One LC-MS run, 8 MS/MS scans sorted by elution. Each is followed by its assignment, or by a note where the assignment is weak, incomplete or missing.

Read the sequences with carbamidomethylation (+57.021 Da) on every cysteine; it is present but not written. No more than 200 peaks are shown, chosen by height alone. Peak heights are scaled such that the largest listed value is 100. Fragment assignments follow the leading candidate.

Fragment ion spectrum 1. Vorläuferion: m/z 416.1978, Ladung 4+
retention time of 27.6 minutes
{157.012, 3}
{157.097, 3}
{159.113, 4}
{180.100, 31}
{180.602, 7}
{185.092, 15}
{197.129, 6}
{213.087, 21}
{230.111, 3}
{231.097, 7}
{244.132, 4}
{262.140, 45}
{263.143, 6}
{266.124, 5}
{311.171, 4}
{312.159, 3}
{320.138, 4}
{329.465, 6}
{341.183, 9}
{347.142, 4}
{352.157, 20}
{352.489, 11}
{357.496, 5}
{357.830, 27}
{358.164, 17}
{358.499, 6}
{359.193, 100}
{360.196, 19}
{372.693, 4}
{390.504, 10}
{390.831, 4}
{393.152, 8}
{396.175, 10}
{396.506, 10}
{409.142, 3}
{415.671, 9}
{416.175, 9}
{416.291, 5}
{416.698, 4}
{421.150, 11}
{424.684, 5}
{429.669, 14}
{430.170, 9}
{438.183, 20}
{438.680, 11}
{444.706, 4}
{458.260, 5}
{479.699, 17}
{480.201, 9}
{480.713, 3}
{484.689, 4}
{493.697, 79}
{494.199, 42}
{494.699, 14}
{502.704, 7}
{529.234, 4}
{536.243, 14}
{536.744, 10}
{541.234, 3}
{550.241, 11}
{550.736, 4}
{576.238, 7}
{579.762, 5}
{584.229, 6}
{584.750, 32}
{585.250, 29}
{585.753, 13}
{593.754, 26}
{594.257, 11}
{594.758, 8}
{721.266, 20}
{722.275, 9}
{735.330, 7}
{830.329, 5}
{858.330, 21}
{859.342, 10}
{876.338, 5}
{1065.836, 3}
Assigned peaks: y(2) +DK = 262.140, y(3) +P = 359.193, y(3) 2+ = 180.100, y(4) +V = 458.260, b(7) = 876.338, b(8) 2+ +Q = 502.704, y(2)-H2O = 244.132, y(3)-H2O = 341.183, b(4)-H2O = 421.150, b(6)-H2O = 721.266, b(7)-H2O = 858.330, b(7)-H2O 2+ = 429.669, b(8)-H2O 2+ = 493.697, b(9)-H2O 2+ = 550.241, b(9)-NH3 2+ = 550.736, b(10)-H2O 2+ = 593.754, PD-CO internal = 185.092, VP internal = 197.129, PD internal = 213.087, HQ internal = 266.124, y(3) 2+ iso1 = 180.602, y(2) iso1 = 263.143, y(3) iso1 = 360.196, b(7)-H2O 2+ iso1 = 430.170, b(8)-H2O 2+ iso1 = 494.199, b(8)-H2O 2+ iso2 = 494.699, b(10)-H2O 2+ iso1 = 594.257, b(10)-H2O 2+ iso2 = 594.758, b(6)-H2O iso1 = 722.275
Candidate peptides:
* EGDHYHHQISVPDK (highly likely, 90%)

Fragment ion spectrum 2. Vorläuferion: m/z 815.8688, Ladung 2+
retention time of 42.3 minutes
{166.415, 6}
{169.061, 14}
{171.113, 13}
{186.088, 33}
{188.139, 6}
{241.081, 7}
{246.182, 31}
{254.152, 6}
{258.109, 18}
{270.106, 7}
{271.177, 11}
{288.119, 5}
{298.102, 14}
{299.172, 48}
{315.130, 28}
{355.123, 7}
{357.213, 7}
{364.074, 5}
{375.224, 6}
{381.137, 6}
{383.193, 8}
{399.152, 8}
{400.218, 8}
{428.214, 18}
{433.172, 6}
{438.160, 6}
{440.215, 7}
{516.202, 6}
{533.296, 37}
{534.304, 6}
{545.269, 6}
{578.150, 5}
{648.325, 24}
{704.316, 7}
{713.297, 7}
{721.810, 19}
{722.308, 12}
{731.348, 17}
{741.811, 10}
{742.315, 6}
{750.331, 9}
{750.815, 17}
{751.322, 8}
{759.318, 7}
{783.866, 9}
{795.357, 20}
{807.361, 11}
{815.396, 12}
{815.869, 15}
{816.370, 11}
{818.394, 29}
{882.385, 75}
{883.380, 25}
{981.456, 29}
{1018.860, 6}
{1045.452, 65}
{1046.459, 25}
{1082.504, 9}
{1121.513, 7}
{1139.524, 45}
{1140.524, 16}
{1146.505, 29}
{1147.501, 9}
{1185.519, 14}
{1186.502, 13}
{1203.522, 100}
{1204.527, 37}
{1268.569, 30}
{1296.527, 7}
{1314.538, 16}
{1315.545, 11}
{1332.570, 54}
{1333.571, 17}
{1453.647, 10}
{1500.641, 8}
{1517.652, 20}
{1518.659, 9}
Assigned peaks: y(2) +VK = 246.182, y(3) +E = 375.224, y(5) +GT = 533.296, y(6) +D = 648.325, y(7) +M(ox) = 795.357, y(8) +S = 882.385, y(9) +Y = 1045.452, y(10) +T = 1146.505, y(11) +G = 1203.522, y(12) +E = 1332.570, y(14) +GQ = 1517.652, y(14) 2+ = 759.318, b(2) +IG = 171.113, b(3) +Q = 299.172, b(4) +E = 428.214, y(3)-H2O = 357.213, y(8)-CH4SO = 818.394, y(9)-CH4SO = 981.456, y(10)-CH4SO = 1082.504, y(11)-CH4SO = 1139.524, y(11)-H2O = 1185.519, y(11)-NH3 = 1186.502, y(12)-CH4SO = 1268.569, y(12)-H2O = 1314.538, y(13)-H2O 2+ = 721.810, y(14)-CH4SO = 1453.647, y(14)-NH3 = 1500.641, y(14)-H2O 2+ = 750.331, y(14)-NH3 2+ = 750.815, b(7)-H2O = 731.348, a(3) = 271.177, a(4) = 400.218, parent-CH4SO 2+ = 783.866, parent-NH3 2+ = 807.361, parent 2+ = 815.869, GQ internal = 186.088, QE internal = 258.109, EGT internal = 288.119, GQE internal = 315.130, y(5) iso1 = 534.304, y(13)-H2O 2+ iso1 = 722.308, y(14)-NH3 2+ iso1 = 751.322, parent 2+ iso1 = 816.370, y(9) iso1 = 1046.459, y(11)-CH4SO iso1 = 1140.524, y(10) iso1 = 1147.501, y(11) iso1 = 1204.527, y(12)-H2O iso1 = 1315.545, y(12) iso1 = 1333.571, y(14) iso1 = 1518.659
Candidate peptides:
* IGQEGTYSM(ox)DGTEVK (almost certain, 99%)

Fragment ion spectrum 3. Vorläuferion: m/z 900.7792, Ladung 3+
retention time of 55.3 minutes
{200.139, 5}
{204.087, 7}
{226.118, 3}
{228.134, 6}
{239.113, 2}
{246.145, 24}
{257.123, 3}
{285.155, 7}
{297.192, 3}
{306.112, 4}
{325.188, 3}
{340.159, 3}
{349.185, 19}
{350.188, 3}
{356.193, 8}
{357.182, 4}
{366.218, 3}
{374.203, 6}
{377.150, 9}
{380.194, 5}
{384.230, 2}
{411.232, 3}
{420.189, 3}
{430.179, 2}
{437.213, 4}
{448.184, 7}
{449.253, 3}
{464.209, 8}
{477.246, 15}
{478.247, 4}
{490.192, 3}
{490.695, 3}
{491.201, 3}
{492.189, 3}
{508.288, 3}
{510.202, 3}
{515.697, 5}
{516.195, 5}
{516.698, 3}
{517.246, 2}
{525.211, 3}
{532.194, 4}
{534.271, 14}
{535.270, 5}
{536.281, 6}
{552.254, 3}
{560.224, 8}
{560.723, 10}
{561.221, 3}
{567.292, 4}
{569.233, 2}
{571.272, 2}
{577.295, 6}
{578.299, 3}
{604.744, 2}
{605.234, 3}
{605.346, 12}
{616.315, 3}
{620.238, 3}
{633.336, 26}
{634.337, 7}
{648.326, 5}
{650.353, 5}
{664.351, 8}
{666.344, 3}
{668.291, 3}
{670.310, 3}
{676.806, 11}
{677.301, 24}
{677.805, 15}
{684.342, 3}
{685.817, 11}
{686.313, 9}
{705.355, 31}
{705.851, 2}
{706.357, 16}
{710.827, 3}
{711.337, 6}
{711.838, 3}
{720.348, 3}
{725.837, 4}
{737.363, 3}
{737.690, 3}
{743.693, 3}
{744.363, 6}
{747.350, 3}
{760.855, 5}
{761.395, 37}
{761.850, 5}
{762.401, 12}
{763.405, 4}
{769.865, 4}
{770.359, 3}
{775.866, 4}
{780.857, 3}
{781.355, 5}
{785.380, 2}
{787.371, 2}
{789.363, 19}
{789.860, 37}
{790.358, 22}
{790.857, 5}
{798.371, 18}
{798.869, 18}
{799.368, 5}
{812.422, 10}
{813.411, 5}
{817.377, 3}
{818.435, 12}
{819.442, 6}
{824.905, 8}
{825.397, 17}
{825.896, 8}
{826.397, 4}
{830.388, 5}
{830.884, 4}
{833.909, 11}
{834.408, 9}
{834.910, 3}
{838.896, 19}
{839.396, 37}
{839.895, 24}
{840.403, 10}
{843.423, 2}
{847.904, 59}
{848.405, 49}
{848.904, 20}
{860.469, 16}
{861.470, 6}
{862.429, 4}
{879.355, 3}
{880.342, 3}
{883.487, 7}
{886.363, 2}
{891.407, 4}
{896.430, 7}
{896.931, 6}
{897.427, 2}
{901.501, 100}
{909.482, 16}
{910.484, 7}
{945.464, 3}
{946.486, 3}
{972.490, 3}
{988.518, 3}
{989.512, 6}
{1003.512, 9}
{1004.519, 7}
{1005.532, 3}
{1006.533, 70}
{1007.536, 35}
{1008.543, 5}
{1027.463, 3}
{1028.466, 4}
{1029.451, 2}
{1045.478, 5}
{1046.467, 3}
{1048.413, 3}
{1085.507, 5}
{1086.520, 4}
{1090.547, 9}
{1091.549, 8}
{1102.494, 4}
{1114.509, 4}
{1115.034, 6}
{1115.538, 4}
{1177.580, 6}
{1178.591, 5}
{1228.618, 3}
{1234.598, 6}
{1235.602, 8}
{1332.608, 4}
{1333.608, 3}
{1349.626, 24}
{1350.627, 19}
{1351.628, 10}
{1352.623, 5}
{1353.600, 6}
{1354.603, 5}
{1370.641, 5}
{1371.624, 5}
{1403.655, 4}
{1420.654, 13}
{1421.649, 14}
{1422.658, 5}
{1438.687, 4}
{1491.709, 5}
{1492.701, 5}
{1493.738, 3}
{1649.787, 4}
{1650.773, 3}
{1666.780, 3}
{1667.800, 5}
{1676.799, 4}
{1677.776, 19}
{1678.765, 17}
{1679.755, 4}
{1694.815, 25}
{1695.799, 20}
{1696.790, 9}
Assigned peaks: y(2) +VQ = 246.145, y(3) +Q = 374.203, y(8) = 812.422, y(9) +P = 909.482, y(10) +P = 1006.533, y(21) 2+ = 989.512, b(2) +QQ = 257.123, b(9) = 1045.478, b(10) +G = 1102.494, b(13) +PGN = 1370.641, b(13) 2+ = 685.817, b(15) 2+ +PA = 769.865, b(16) 2+ +G = 798.371, b(17) +V = 1694.815, b(17) 2+ = 847.904, b(18) 2+ +P = 896.430, y(2)-H2O = 228.134, y(3)-H2O = 356.193, y(3)-NH3 = 357.182, b(2)-H2O = 239.113, b(3)-NH3 = 377.150, b(4)-H2O = 491.201, b(4)-NH3 = 492.189, b(8)-NH3 = 891.407, b(9)-H2O = 1027.463, b(9)-NH3 = 1028.466, b(13)-NH3 = 1353.600, b(13)-H2O 2+ = 676.806, b(13)-NH3 2+ = 677.301, b(14)-NH3 2+ = 725.837, b(15)-H2O 2+ = 760.855, b(16)-H2O 2+ = 789.363, b(16)-NH3 2+ = 789.860, b(17)-H2O = 1676.799, b(17)-NH3 = 1677.776, b(17)-H2O 2+ = 838.896, b(17)-NH3 2+ = 839.396, PAG internal = 226.118, QGV internal = 285.155, PAGV internal = 325.188, GNPA internal = 340.159, PPPG internal = 349.185, PPGQ internal = 380.194, PGNPA internal = 437.213, PPPGQ internal = 477.246, PPPGQG internal = 534.271, PPGQGV internal = 536.281, PGQGVQ internal = 567.292, PPPG internal iso1 = 350.188, PPPGQ internal iso1 = 478.247, PPPGQG internal iso1 = 535.270, b(13)-NH3 2+ iso1 = 677.805, b(13) 2+ iso1 = 686.313, b(16)-NH3 2+ iso1 = 790.358, b(16)-NH3 2+ iso2 = 790.857, b(16) 2+ iso1 = 798.869, b(16) 2+ iso2 = 799.368, b(17)-NH3 2+ iso1 = 839.895, b(17)-NH3 2+ iso2 = 840.403, b(17) 2+ iso1 = 848.405, b(17) 2+ iso2 = 848.904, b(18) 2+ iso1 = 896.931, b(18) 2+ iso2 = 897.427, y(9) iso1 = 910.484, y(10) iso1 = 1007.536, y(10) iso2 = 1008.543, b(13)-NH3 iso1 = 1354.603, b(17)-NH3 iso1 = 1678.765, b(17)-NH3 iso2 = 1679.755
Candidate peptides:
* QQHDTLGQHGPGNPAGVPPPGQGVQVQ (highly likely, 90%)

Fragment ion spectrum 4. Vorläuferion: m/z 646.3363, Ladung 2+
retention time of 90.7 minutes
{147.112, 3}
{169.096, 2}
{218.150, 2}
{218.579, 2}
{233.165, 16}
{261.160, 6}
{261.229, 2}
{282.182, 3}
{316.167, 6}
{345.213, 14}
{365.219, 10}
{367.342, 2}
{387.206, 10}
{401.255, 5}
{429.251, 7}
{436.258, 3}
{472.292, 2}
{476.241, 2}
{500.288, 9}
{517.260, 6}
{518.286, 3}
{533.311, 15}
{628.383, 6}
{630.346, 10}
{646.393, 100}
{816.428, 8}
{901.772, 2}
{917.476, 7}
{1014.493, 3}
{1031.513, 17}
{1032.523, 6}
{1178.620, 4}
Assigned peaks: y(1) +K = 147.112, y(3) +PT = 345.213, y(5) +GD = 517.260, y(6) +L = 630.346, y(7) +W = 816.428, y(8) +T = 917.476, y(9) +N = 1031.513, b(2) +IF = 261.160, y(9)-NH3 = 1014.493, a(2) = 233.165, y(9) iso1 = 1032.523
Candidate peptides:
* IFNTWLGDPTK (almost certain, 99%)

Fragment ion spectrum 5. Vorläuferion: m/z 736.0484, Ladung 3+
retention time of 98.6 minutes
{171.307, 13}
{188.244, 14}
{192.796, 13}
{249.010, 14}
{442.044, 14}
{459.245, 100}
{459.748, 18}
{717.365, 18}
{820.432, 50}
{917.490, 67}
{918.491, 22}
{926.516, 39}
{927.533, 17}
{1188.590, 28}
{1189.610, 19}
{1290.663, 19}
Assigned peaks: y(7) = 820.432, y(8) +P = 917.490, y(8) 2+ = 459.245, b(8) = 926.516, b(10) +FD = 1188.590, y(8) 2+ iso1 = 459.748, y(8) iso1 = 918.491
Candidate peptides:
* LYRPDAPLFDTPPQGYISR (about even, 60%)

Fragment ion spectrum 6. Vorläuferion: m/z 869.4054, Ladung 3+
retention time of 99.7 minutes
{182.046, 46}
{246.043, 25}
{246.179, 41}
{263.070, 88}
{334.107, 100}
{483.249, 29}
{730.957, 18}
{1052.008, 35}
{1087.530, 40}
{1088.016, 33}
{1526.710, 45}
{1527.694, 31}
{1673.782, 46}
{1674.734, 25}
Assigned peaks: y(2) +VK = 246.179, y(13) = 1526.710, y(14) +F = 1673.782, y(19) 2+ = 1052.008, y(20) 2+ +A = 1087.530, b(2) +DM(ox) = 263.070, b(3) +A = 334.107
Candidate peptides:
* DM(ox)AVATGATVFGDEAEM(ox)FKLEDVK (highly likely, 90%)

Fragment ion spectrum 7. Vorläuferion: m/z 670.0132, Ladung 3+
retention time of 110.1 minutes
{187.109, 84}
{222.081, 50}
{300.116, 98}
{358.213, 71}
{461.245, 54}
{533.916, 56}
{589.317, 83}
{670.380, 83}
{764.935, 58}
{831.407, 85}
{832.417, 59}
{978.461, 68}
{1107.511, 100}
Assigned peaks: y(4) = 461.245, y(5) +Q = 589.317, y(7) +NQ = 831.407, y(8) +F = 978.461, y(9) +E = 1107.511, b(3)-H2O = 300.116, PLF internal = 358.213, y(7) iso1 = 832.417
Candidate peptides:
* ETSLPLFIEFNQQSAQR (highly likely, 90%)

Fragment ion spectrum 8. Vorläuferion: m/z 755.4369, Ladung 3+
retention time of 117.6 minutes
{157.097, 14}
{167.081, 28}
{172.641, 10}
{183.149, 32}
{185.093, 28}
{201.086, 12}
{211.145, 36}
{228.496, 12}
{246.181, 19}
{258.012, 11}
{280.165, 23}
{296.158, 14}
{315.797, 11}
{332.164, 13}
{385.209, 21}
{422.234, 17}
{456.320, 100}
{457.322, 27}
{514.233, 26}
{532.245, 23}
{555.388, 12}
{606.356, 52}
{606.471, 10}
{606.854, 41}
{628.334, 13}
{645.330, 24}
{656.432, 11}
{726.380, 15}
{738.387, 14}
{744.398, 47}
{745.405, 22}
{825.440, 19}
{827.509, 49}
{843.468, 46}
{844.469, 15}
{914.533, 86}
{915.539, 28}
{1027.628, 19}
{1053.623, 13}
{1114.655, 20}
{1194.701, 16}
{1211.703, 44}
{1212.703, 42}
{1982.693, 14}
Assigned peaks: y(2) +VK = 246.181, y(4) +PI = 456.320, y(5) +V = 555.388, y(6) +T = 656.432, y(9) +SGN = 914.533, y(11) +SI = 1114.655, y(12) +P = 1211.703, y(12) 2+ = 606.356, b(2) +EA = 201.086, b(4) +LA = 385.209, b(5) +M(ox) = 532.245, b(6) +I = 645.330, b(7) +V = 744.398, b(8) +V = 843.468, b(3)-H2O = 296.158, b(5)-H2O = 514.233, PS-CO internal = 157.097, PS-H2O internal = 167.081, PL-CO internal = 183.149, PS internal = 185.093, PL internal = 211.145, LAM(ox) internal = 332.164, y(4) iso1 = 457.322, y(12) 2+ iso1 = 606.854, b(7) iso1 = 745.405, b(8) iso1 = 844.469, y(9) iso1 = 915.539, y(12) iso1 = 1212.703
Candidate peptides:
* EALAM(ox)IVVPLPSISGNTVPIVK (almost certain, 99%)

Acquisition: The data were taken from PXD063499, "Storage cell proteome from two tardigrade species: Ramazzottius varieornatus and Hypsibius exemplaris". The study's record names Ramazzottius varieornatus and Hypsibius exemplaris. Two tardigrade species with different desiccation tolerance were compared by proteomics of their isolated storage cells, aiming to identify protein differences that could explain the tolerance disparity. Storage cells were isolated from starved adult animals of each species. Sample details: material: storage cells; treatment: starved 48 h. Protease for the digest: trypsin. Instrument: Orbitrap Exploris 480 (fragmentation by HCD).